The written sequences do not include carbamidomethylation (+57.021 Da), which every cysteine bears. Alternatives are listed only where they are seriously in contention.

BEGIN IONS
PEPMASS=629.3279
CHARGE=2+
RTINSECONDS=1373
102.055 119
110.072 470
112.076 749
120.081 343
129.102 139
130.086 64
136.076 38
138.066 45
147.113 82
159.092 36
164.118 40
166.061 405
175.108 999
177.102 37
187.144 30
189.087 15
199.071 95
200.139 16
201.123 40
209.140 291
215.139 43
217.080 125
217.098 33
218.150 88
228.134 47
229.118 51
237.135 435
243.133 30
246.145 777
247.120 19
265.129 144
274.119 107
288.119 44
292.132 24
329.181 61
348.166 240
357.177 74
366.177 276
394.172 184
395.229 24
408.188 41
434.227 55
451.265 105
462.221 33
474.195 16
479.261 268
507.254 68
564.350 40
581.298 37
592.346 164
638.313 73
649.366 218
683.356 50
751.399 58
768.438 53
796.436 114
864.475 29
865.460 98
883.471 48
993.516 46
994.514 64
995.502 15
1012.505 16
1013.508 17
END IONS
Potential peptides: unassigned

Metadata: The analysed material came from Mus musculus. Digestion protease: trypsin. MS2 spectra: HCD, acquired on Q Exactive HF.